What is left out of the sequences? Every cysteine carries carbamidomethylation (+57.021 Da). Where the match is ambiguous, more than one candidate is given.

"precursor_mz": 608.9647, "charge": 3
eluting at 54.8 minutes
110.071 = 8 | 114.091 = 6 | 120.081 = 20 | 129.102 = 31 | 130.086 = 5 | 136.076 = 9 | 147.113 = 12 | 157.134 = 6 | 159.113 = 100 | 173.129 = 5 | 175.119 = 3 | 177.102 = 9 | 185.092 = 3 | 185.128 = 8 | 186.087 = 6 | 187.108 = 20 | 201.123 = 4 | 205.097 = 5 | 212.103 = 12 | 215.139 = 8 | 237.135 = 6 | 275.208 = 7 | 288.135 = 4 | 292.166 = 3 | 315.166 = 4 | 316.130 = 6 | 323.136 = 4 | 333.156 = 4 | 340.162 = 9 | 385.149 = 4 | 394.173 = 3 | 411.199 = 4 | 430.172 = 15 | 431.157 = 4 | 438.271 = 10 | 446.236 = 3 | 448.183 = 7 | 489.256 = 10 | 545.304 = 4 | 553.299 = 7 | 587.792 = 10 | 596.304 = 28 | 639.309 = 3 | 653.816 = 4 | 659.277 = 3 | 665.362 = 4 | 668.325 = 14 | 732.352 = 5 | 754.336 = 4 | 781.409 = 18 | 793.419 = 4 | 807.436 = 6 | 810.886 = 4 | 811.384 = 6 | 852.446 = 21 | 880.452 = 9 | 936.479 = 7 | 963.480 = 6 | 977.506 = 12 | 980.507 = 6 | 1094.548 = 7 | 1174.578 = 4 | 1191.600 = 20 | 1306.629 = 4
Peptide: SVQGFDPNQALDDYKK
Probability: 0.99
Close rivals: none
Mass error: +1.8 ppm; Explained intensity: 75%; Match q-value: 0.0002; Residues the ladder does not order: S1-V2, G4-F5
Interpreted peaks: a2 at 159.113, y1-H2O at 129.102, y10++ at 596.304, y7 at 852.446, b2 at 187.108, imm F at 120.081, y10 at 1191.600, y6 at 781.409, y5 at 668.325, y1 at 147.113, int(PN) at 212.103, y10-NH3++ at 587.792, y3 at 438.271, imm Y at 136.076, int(PNQ) at 340.162, int(GF-CO) at 177.102, int(AL) at 185.128, int(QGFD) at 448.183, y4 at 553.299, y9 at 1094.548, y2 at 275.208, int(AL-CO) at 157.134, y8-NH3 at 963.480, y14-NH3++ at 811.384, int(QG) at 186.087, y8 at 980.507, y1-NH3 at 130.086, int(GF) at 205.097, y11++ at 653.816, b3 at 315.166, y11 at 1306.629, y14-H2O++ at 810.886, int(QGF) at 333.156, y10-NH3 at 1174.578, int(PNQA) at 411.199, int(YK) at 292.166, int(PNQALD) at 639.309

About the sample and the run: Protein digestion was performed with trypsin. The peptide ions were fragmented by HCD; the mass spectrometer was Orbitrap Exploris 480.